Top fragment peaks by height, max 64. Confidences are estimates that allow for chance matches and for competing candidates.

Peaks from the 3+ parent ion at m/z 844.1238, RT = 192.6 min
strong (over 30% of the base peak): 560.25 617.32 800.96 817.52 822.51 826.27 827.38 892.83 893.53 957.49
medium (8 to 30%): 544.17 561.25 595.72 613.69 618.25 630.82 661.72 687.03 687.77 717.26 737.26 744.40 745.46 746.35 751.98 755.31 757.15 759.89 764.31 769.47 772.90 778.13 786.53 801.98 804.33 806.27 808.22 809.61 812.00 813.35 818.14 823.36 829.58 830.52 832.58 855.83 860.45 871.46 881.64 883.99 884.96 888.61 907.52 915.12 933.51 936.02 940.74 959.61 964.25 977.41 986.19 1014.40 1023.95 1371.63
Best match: (tmt)-TIVTEDAGEGGLDLAIEGPSK(tmt) - 0.90
PTMs: a TMT 6/10/11-plex tag on the N-terminus and a TMT 6/10/11-plex tag on K21
Explained intensity: 38%
Backbone bonds with an ion: 8 of 20
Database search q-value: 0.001
Organism: Rattus norvegicus
Precursor neutral mass: 2529.350 Da
Cleavage: one end was not made by the enzyme
Annotation:
560.25  y3+
617.32  y4+
746.35  y5+
786.53  y14++
888.61  b6+
959.61  b7+
687.03  b12++
744.40  b13++
800.96  b14++
892.83  b16++
957.49  b17++
755.31  b5-H2O+
561.25  y3+ M+1
618.25  y4+ M+1

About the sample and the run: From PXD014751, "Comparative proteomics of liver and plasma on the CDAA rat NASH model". The sample was sourced from Rattus norvegicus. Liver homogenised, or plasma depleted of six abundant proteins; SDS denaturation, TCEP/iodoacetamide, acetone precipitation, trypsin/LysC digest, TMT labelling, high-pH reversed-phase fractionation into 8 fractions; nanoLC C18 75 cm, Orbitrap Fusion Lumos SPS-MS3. Digestion was done with trypsin. Fragmentation was carried out by CID, with Orbitrap Fusion Lumos as the instrument. Fragments were measured at unit resolution, so match them within 0.5 m/z.